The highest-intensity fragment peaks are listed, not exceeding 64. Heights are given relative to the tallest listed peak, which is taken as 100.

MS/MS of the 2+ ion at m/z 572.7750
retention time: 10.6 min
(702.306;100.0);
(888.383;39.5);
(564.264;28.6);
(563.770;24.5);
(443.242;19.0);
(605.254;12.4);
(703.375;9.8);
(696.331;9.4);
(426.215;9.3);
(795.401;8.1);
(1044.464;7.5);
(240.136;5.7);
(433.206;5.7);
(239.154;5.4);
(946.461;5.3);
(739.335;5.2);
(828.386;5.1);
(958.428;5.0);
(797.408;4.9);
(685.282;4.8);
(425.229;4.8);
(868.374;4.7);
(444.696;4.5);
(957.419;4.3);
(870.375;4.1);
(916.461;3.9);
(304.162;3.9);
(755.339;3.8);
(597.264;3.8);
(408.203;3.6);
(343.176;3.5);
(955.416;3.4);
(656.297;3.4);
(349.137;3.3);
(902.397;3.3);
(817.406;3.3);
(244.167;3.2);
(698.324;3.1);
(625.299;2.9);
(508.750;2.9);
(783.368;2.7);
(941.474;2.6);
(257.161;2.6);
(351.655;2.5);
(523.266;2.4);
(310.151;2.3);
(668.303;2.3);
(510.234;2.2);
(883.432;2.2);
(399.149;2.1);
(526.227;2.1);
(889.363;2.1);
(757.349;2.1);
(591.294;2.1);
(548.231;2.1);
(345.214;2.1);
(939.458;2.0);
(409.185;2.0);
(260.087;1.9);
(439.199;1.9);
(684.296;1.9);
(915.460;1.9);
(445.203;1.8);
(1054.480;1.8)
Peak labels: 702.31: y6+; 888.38: y7+; 564.26: precursor-NH3++; 563.77: precursor-H2O++; 443.24: b3+; 605.25: y5+; 426.22: b3-NH3+; 240.14: b2-NH3+; 433.21: y3+; 239.15: b2-H2O+; 685.28: y6-NH3+; 425.23: b3-H2O+; 444.70: y7++; 870.38: y7-H2O+; 304.16: y2+; 508.75: y8++; 257.16: b2+; 351.66: y6++; 523.27: b4-NH3+; 399.15: int. PGDE; 548.23: y4+; 684.30: y6-H2O+
Match: QKWPGDEER (almost certain)
Modified residues: none | Molecular formula: C49H73N15O17 | Matched intensity: 66% | Measured neutral mass: 1143.535 Da | Order not shown by the fragments: E8-R9

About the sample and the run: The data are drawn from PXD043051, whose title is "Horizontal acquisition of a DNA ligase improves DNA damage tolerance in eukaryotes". The sample was taken from Adineta vaga. Recorded for this sample: material: whole animal soluble protein extract. The digest was prepared with trypsin. The instrument used was timsTOF Pro.